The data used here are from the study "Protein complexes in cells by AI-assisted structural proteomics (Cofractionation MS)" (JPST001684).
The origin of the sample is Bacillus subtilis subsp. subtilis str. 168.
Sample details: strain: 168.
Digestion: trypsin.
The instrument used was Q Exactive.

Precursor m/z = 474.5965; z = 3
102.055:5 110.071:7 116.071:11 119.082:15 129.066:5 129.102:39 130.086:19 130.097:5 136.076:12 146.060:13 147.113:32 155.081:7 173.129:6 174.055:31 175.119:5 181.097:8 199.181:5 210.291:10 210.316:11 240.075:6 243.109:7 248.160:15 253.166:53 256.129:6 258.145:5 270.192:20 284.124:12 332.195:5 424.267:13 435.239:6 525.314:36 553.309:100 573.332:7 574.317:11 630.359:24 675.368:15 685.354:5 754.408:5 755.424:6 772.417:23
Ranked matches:
* LRPGEPPTVE(me)NAK | 0.85
* other | 0.15
Mods: methylation on E10 | Theoretical neutral mass: 1420.7674 Da | Precursor mass error: +0.2 ppm | Intensity explained: 65% | Bonds covered: 8 of 12 | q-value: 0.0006 | Protein: DNA-directed RNA polymerase subunit beta (rpoB, P37870) | Taxon: Bacillus subtilis | Stretches of unproven order: L1-R2, P3-G4, V9-E10, N11-A12
Identified fragments: 147.113 is y1 | 332.195 is y3 | 574.317 is y5 | 675.368 is y6 | 772.417 is y7 | 435.239 is y8++ | 270.192 is b2 | 424.267 is b4 | 553.309 is b5 | 129.102 is y1-H2O | 130.086 is y1-NH3 | 754.408 is y7-H2O | 253.166 is b2-NH3 | 175.119 is b3-H2O++ | 525.314 is a5 | 155.081 is int PG | 284.124 is int PGE | 102.055 is imm E